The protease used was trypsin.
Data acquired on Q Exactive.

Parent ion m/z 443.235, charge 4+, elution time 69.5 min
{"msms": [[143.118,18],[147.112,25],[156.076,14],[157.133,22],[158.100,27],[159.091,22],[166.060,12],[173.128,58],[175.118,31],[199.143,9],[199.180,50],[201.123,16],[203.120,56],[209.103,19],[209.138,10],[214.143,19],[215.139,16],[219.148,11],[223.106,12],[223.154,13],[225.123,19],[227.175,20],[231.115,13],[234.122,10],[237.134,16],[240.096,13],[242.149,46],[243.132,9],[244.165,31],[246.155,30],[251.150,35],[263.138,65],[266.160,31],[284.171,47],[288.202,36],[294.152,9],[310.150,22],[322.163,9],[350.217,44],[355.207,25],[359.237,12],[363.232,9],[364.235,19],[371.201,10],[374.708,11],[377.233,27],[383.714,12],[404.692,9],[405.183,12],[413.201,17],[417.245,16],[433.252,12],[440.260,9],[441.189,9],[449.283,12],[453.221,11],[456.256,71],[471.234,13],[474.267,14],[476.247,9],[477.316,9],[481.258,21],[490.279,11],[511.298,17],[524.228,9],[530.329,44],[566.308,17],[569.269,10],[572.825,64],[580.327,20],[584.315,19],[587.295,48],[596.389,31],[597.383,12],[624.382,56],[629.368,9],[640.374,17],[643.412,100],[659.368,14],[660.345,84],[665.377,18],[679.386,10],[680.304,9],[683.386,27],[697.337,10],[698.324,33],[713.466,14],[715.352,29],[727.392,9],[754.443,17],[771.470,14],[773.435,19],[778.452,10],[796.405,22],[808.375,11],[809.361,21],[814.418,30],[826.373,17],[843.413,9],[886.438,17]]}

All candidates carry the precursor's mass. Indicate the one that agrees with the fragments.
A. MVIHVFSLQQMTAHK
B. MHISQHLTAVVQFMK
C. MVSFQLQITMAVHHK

Best fit: A
b and y ions with a match: 14 for A, 1 for B and 3 for C.

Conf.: 0.99
Fragment matches: 147.112 y1 | 203.120 a2 | 231.115 b2 | 266.160 y2-H2O | 284.171 y2 | 294.152 y5++ | 310.150 int(TAH) | 350.217 int(VIH) | 355.207 y3 | 413.201 y7-H2O++ | 441.189 int(MTAH) | 449.283 int(VIHV) | 456.256 y4 | 471.234 int(HVFS) | 476.247 y12+++ | 481.258 b4 | 580.327 b5 | 587.295 y5 | 697.337 y6-H2O | 698.324 y6-NH3 | 715.352 y6 | 727.392 b6 | 814.418 b7 | 843.413 y7
Probable second peptide in the scan: ILHLLTQEALSIHGVK, 4+, precursor 443.77. Ions: 227.175 b2 | 364.235 b3 | 440.260 y4 | 477.316 b4 | 640.374 y6